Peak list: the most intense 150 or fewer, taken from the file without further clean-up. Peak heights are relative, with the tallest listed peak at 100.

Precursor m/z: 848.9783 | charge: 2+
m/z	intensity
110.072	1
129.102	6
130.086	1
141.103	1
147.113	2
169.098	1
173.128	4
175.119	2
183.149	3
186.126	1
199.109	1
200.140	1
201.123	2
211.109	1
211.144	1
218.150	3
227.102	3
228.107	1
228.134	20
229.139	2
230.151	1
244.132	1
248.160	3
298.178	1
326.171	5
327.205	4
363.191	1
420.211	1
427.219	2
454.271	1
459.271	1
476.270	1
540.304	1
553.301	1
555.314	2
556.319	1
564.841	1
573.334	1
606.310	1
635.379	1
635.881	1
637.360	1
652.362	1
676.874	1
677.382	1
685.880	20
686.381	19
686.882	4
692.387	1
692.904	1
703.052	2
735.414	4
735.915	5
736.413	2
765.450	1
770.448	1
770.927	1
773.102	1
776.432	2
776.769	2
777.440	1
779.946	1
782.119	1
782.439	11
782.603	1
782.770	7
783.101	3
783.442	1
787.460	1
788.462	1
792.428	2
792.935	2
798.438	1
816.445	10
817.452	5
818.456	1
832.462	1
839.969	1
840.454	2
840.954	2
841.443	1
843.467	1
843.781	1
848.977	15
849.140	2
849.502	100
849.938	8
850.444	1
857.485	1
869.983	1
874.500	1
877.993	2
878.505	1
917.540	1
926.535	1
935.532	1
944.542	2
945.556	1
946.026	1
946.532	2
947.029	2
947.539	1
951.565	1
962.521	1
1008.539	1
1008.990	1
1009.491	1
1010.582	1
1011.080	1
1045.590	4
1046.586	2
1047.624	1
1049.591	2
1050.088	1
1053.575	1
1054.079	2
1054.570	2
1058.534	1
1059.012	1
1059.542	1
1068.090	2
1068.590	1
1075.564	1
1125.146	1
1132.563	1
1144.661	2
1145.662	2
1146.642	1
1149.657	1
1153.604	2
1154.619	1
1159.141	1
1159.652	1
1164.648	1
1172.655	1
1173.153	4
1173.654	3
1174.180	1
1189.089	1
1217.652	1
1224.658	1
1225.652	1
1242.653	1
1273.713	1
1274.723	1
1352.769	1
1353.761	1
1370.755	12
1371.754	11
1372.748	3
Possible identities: {"INVPEVTKPLSVSDAK": "almost certain, 99%"}
Modified residues: none
Calculated monoisotopic mass: 1695.9407 Da
Precursor mass error: +0.8 ppm
Matched intensity: 47%
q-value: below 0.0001
Protein match: Regulatory protein, FmdB family (Amuc_0556, B2UP24)
Species: Akkermansia muciniphila
Observed mass: 1695.942 Da
Order not fixed by the main ion series: P9-L10, S11-V12, S13-D14
Matched peaks: 129.102 (y1-H2O), 130.086 (y1-NH3), 147.113 (y1), 183.149 (internal-PL-CO), 199.109 (internal-PE-CO), 200.140 (a2), 201.123 (y2-NH3), 211.109 (b2-NH3), 211.144 (internal-PL), 218.150 (y2), 227.102 (internal-PE), 228.107 (internal-PE isotope), 228.134 (b2), 229.139 (b2 isotope), 230.151 (internal-TK), 298.178 (internal-PLS), 326.171 (internal-VPE), 327.205 (b3), 420.211 (y4), 427.219 (internal-PEVT), 553.301 (b5), 555.314 (internal-PEVTK), 556.319 (internal-PEVTK isotope), 606.310 (y6), 637.360 (y12++), 652.362 (b6), 676.874 (y13-H2O++), 677.382 (y13-H2O++ isotope), 685.880 (y13++), 686.381 (y13++ isotope), 686.882 (y13++ 2nd isotope), 735.414 (y14++), 735.915 (y14++ isotope), 736.413 (y14++ 2nd isotope), 792.428 (y15++), 792.935 (y15++ isotope), 798.438 (y8-H2O), 816.445 (y8), 817.452 (y8 isotope), 818.456 (y8 2nd isotope), 839.969 (precursor-H2O++), 840.454 (precursor-NH3++), 840.954 (precursor-NH3++ isotope), 848.977 (precursor++), 926.535 (y9-H2O), 944.542 (y9), 1045.590 (y10), 1046.586 (y10 isotope), 1144.661 (y11), 1145.662 (y11 isotope), 1273.713 (y12), 1274.723 (y12 isotope), 1370.755 (y13), 1371.754 (y13 isotope), 1372.748 (y13 2nd isotope)

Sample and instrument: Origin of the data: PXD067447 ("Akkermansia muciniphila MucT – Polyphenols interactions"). Sample origin: Akkermansia muciniphila ATCC BAA-835. Sample details: strain: MucT (ATCC BAA-835); material: cells; medium: basal medium; treatment: vehicle control; time: 21 h. The peptides come from proteins digested with trypsin. For these measurements the instrument was Orbitrap Exploris 480 and fragmentation was done by HCD.